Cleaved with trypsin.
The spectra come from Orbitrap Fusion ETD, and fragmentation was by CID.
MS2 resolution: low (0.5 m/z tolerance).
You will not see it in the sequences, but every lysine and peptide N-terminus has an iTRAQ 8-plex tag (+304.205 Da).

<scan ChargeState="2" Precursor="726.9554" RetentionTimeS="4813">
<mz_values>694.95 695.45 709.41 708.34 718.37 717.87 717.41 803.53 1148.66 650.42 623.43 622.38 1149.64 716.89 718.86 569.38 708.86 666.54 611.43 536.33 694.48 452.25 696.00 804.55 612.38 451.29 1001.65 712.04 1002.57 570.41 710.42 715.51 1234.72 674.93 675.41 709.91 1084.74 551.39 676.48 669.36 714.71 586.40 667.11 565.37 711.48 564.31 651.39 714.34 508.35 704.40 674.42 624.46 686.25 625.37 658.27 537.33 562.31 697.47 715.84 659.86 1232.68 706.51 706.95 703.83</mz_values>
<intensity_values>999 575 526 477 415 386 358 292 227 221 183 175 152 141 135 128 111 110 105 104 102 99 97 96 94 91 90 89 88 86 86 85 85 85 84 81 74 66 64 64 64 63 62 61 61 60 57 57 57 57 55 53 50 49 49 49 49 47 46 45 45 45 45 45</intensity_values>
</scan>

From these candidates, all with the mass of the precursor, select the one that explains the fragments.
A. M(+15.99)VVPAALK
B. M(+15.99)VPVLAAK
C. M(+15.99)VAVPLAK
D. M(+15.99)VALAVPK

A.

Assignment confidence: firm, 98%
Ions assigned: 451.29 is y1 +K; 564.31 is y2 +L; 706.51 is y4 +AA; 803.53 is y5 +P; 1001.65 is y7 +VV; 452.25 is b1 +M(+15.99); 551.39 is b2 +V; 650.42 is b3 +V; 622.38 is a3; 718.37 is precursor-H2O^2+; 651.39 is b3 iso1; 804.55 is y5 iso1